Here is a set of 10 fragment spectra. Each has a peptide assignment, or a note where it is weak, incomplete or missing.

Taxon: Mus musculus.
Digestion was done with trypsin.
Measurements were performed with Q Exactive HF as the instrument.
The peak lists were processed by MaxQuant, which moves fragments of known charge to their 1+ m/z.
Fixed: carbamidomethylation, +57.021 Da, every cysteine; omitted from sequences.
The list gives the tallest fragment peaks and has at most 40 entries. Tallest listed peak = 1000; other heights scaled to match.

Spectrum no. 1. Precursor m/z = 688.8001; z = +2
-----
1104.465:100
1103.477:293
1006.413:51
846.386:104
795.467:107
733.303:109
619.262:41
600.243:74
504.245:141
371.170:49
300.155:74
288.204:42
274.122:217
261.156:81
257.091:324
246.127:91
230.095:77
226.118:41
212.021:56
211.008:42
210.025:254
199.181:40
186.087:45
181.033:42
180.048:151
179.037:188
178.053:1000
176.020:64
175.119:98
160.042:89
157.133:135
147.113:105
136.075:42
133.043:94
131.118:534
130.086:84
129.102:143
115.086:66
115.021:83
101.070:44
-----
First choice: LCPCLNDGGENK (confidence 0.99)
Taxon: Mus musculus
Ions assigned:
-----
1104.465:100 <?>
1103.477:293 <y10>
1006.413:51 <y9>
846.386:104 <y8>
795.467:107 <?>
733.303:109 <y7>
619.262:41 <y6>
600.243:74 <internal PCLND>
504.245:141 <y5>
371.170:49 <b3>
300.155:74 <?>
288.204:42 <?>
274.122:217 <b2>
261.156:81 <y2>
257.091:324 <?>
246.127:91 <a2>
230.095:77 <?>
226.118:41 <?>
212.021:56 <?>
211.008:42 <?>
210.025:254 <?>
199.181:40 <?>
186.087:45 <?>
181.033:42 <?>
180.048:151 <?>
179.037:188 <?>
178.053:1000 <?>
176.020:64 <?>
175.119:98 <?>
160.042:89 <?>
157.133:135 <?>
147.113:105 <y1>
136.075:42 <?>
133.043:94 <imm. C(cam)>
131.118:534 <?>
130.086:84 <y1-17>
129.102:143 <y1-18>
115.086:66 <?>
115.021:83 <?>
101.070:44 <?>
-----

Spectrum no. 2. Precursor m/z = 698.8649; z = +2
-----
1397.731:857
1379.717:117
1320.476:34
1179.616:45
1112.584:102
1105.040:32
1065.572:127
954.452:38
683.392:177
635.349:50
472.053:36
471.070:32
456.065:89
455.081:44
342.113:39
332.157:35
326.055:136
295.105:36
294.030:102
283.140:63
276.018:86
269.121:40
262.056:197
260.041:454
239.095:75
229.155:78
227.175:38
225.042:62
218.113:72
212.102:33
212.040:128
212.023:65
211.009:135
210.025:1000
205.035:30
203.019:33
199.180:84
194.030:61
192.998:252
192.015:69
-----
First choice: LLVGHYPEGVNAQ (confidence 0.65); alternatively another sequence or form (confidence 0.35)
Ions assigned:
-----
1397.731:857 <?>
1379.717:117 <?>
1320.476:34 <?>
1179.616:45 <b11>
1112.584:102 <?>
1105.040:32 <?>
1065.572:127 <b10>
954.452:38 <?>
683.392:177 <b6>
635.349:50 <?>
472.053:36 <?>
471.070:32 <?>
456.065:89 <?>
455.081:44 <?>
342.113:39 <?>
332.157:35 <y3>
326.055:136 <?>
295.105:36 <?>
294.030:102 <?>
283.140:63 <?>
276.018:86 <?>
269.121:40 <?>
262.056:197 <?>
260.041:454 <?>
239.095:75 <?>
229.155:78 <?>
227.175:38 <b2>
225.042:62 <?>
218.113:72 <y2>
212.102:33 <?>
212.040:128 <?>
212.023:65 <?>
211.009:135 <?>
210.025:1000 <?>
205.035:30 <?>
203.019:33 <?>
199.180:84 <a2>
194.030:61 <?>
192.998:252 <?>
192.015:69 <?>
-----

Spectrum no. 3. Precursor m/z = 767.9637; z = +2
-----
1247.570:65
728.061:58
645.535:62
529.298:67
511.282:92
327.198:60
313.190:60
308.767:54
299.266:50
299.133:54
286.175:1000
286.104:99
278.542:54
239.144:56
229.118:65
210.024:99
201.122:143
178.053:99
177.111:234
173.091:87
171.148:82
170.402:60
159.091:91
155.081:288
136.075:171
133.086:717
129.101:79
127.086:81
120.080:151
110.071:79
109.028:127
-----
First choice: no peptide assigned

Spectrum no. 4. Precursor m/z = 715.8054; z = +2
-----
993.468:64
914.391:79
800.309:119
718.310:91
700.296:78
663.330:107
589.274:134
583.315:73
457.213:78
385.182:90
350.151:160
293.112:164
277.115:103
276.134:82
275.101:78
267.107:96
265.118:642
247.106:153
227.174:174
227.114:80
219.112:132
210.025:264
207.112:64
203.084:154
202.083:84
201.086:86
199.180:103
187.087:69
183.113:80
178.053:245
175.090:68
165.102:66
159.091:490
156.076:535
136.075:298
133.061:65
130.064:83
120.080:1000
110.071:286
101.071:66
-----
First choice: EYFSWEGTFQH (confidence 0.70); alternatively another sequence or form (confidence 0.30)
Ions assigned:
-----
993.468:64 <?>
914.391:79 <?>
800.309:119 <?>
718.310:91 <y6>
700.296:78 <y6-18>
663.330:107 <?>
589.274:134 <y5>
583.315:73 <?>
457.213:78 <?>
385.182:90 <?>
350.151:160 <?>
293.112:164 <b2>
277.115:103 <?>
276.134:82 <internal FQ>
275.101:78 <b2-18>
267.107:96 <y2-17>
265.118:642 <a2>
247.106:153 <?>
227.174:174 <?>
227.114:80 <?>
219.112:132 <?>
210.025:264 <?>
207.112:64 <?>
203.084:154 <?>
202.083:84 <?>
201.086:86 <?>
199.180:103 <?>
187.087:69 <?>
183.113:80 <?>
178.053:245 <?>
175.090:68 <?>
165.102:66 <?>
159.091:490 <imm. W>
156.076:535 <y1>
136.075:298 <imm. Y>
133.061:65 <?>
130.064:83 <?>
120.080:1000 <imm. F>
110.071:286 <imm. H>
101.071:66 <imm. Q>
-----

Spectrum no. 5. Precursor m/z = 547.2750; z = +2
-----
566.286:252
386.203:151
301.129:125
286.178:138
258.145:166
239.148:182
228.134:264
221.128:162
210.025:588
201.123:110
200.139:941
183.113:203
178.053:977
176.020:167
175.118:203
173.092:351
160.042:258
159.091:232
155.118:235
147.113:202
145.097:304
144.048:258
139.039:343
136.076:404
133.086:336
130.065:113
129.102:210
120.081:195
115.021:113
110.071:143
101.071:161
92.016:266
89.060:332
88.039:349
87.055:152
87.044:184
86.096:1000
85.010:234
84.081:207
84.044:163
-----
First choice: NLNWYQQK (confidence 0.35); alternatively another sequence or form (confidence 0.65)
Ions assigned:
-----
566.286:252 <y4>
386.203:151 <y3-17>
301.129:125 <?>
286.178:138 <?>
258.145:166 <y2-17>
239.148:182 <?>
228.134:264 <b2>
221.128:162 <?>
210.025:588 <?>
201.123:110 <?>
200.139:941 <a2>
183.113:203 <?>
178.053:977 <?>
176.020:167 <?>
175.118:203 <?>
173.092:351 <?>
160.042:258 <?>
159.091:232 <imm. W>
155.118:235 <?>
147.113:202 <y1>
145.097:304 <?>
144.048:258 <?>
139.039:343 <?>
136.076:404 <imm. Y>
133.086:336 <?>
130.065:113 <?>
129.102:210 <y1-18>
120.081:195 <?>
115.021:113 <?>
110.071:143 <?>
101.071:161 <imm. Q>
92.016:266 <?>
89.060:332 <?>
88.039:349 <?>
87.055:152 <a1>
87.044:184 <?>
86.096:1000 <imm. L/I>
85.010:234 <?>
84.081:207 <imm. K-17>
84.044:163 <imm. Q-17>
-----

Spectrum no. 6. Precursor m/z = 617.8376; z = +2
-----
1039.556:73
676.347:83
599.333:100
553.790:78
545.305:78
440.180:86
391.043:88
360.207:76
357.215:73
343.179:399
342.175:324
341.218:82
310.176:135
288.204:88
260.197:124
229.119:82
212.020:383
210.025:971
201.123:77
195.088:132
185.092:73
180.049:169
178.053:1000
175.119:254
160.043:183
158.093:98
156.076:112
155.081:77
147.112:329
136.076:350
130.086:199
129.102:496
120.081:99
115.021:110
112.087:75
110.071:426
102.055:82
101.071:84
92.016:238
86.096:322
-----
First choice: KPEEIQTVYK (confidence 0.75); alternatively another sequence or form (confidence 0.25)
Ions assigned:
-----
1039.556:73 <?>
676.347:83 <?>
599.333:100 <?>
553.790:78 <y9(2+)>
545.305:78 <?>
440.180:86 <?>
391.043:88 <?>
360.207:76 <?>
357.215:73 <?>
343.179:399 <?>
342.175:324 <?>
341.218:82 <?>
310.176:135 <y2>
288.204:88 <?>
260.197:124 <?>
229.119:82 <?>
212.020:383 <?>
210.025:971 <?>
201.123:77 <?>
195.088:132 <?>
185.092:73 <?>
180.049:169 <?>
178.053:1000 <?>
175.119:254 <?>
160.043:183 <?>
158.093:98 <?>
156.076:112 <?>
155.081:77 <?>
147.112:329 <y1>
136.076:350 <imm. Y>
130.086:199 <y1-17>
129.102:496 <y1-18>
120.081:99 <?>
115.021:110 <?>
112.087:75 <?>
110.071:426 <?>
102.055:82 <imm. E>
101.071:84 <imm. Q>
92.016:238 <?>
86.096:322 <imm. L/I>
-----

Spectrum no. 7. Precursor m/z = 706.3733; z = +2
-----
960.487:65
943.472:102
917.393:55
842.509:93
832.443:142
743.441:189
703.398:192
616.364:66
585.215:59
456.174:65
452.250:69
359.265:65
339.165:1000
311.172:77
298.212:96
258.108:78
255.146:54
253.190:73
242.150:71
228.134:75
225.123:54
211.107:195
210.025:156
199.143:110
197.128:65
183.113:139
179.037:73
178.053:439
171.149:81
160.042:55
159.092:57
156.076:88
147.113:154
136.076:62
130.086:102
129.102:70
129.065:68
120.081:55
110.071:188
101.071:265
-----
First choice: EVQLQQ(-nh3)SGAELVK (confidence 0.20); alternatively EVQLQ(-nh3)QSGAELVK (confidence 0.20); alternatively another sequence or form (confidence 0.60)
Too few site-determining ions to place the modification firmly.
Ions assigned for the leading candidate:
-----
960.487:65 <?>
943.472:102 <?>
917.393:55 <?>
842.509:93 <?>
832.443:142 <?>
743.441:189 <?>
703.398:192 <y7>
616.364:66 <y6>
585.215:59 <?>
456.174:65 <?>
452.250:69 <b4-18>
359.265:65 <y3>
339.165:1000 <b3-18>
311.172:77 <?>
298.212:96 <?>
258.108:78 <internal GAE>
255.146:54 <?>
253.190:73 <?>
242.150:71 <?>
228.134:75 <?>
225.123:54 <?>
211.107:195 <b2-18>
210.025:156 <?>
199.143:110 <?>
197.128:65 <?>
183.113:139 <?>
179.037:73 <?>
178.053:439 <?>
171.149:81 <?>
160.042:55 <?>
159.092:57 <?>
156.076:88 <?>
147.113:154 <y1>
136.076:62 <?>
130.086:102 <y1-17>
129.102:70 <y1-18>
129.065:68 <?>
120.081:55 <?>
110.071:188 <?>
101.071:265 <imm. Q>
-----

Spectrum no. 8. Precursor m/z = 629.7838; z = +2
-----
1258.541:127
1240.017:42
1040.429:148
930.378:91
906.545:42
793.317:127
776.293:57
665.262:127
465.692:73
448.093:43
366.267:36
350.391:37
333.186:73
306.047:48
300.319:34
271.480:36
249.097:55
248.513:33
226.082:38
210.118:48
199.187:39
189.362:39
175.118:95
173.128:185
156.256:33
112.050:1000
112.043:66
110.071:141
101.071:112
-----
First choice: SIQHQCGDSAR (confidence 0.99)
Taxon: Mus musculus
Ions assigned:
-----
1258.541:127 <?>
1240.017:42 <?>
1040.429:148 <y9-18>
930.378:91 <y8>
906.545:42 <?>
793.317:127 <y7>
776.293:57 <y7-17>
665.262:127 <y6>
465.692:73 <y8(2+)>
448.093:43 <?>
366.267:36 <?>
350.391:37 <?>
333.186:73 <y3>
306.047:48 <?>
300.319:34 <?>
271.480:36 <?>
249.097:55 <?>
248.513:33 <?>
226.082:38 <?>
210.118:48 <?>
199.187:39 <?>
189.362:39 <?>
175.118:95 <y1>
173.128:185 <a2>
156.256:33 <?>
112.050:1000 <?>
112.043:66 <?>
110.071:141 <imm. H>
101.071:112 <imm. Q>
-----

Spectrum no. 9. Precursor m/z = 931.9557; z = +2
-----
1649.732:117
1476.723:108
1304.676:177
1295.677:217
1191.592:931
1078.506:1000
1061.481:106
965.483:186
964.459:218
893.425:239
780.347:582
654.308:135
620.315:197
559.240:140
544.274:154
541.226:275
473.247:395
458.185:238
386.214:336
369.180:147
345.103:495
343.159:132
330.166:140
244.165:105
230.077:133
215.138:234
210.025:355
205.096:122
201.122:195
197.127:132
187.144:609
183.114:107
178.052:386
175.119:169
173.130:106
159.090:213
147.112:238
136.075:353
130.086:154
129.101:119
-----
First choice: TLDGGDIINALCFSPNR (confidence 0.99)
Taxon: Mus musculus
Ions assigned:
-----
1649.732:117 <?>
1476.723:108 <y13>
1304.676:177 <y11>
1295.677:217 <?>
1191.592:931 <y10>
1078.506:1000 <y9>
1061.481:106 <y9-17>
965.483:186 <?>
964.459:218 <y8>
893.425:239 <y7>
780.347:582 <y6>
654.308:135 <b7-18>
620.315:197 <y5>
559.240:140 <b6>
544.274:154 <?>
541.226:275 <b6-18>
473.247:395 <y4>
458.185:238 <?>
386.214:336 <y3>
369.180:147 <b4-18>
345.103:495 <internal DGGD>
343.159:132 <internal LDGG>
330.166:140 <b3>
244.165:105 <?>
230.077:133 <internal DGG>
215.138:234 <b2>
210.025:355 <?>
205.096:122 <?>
201.122:195 <?>
197.127:132 <b2-18>
187.144:609 <a2>
183.114:107 <?>
178.052:386 <?>
175.119:169 <y1>
173.130:106 <?>
159.090:213 <?>
147.112:238 <?>
136.075:353 <?>
130.086:154 <?>
129.101:119 <?>
-----

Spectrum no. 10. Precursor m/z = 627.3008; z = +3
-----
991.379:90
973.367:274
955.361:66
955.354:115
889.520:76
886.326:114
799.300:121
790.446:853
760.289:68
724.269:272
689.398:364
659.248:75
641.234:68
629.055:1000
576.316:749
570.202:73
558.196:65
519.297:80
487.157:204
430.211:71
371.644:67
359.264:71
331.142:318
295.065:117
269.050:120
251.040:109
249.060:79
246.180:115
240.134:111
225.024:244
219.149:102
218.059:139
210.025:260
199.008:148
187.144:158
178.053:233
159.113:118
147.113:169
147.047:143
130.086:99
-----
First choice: APGCGDTTGSSVTLGCLVK (confidence 0.99)
Ions assigned:
-----
991.379:90 <b11>
973.367:274 <b11-18>
955.361:66 <?>
955.354:115 <?>
889.520:76 <y8>
886.326:114 <b10-18>
799.300:121 <b9-18>
790.446:853 <y7>
760.289:68 <b8>
724.269:272 <?>
689.398:364 <y6>
659.248:75 <b7>
641.234:68 <b7-18>
629.055:1000 <?>
576.316:749 <y5>
570.202:73 <?>
558.196:65 <b6>
519.297:80 <y4>
487.157:204 <internal PGCGD>
430.211:71 <internal GCLV>
371.644:67 <?>
359.264:71 <y3>
331.142:318 <internal LGC>
295.065:117 <?>
269.050:120 <?>
251.040:109 <?>
249.060:79 <?>
246.180:115 <y2>
240.134:111 <?>
225.024:244 <?>
219.149:102 <?>
218.059:139 <internal GC>
210.025:260 <?>
199.008:148 <?>
187.144:158 <?>
178.053:233 <?>
159.113:118 <?>
147.113:169 <y1>
147.047:143 <?>
130.086:99 <y1-17>
-----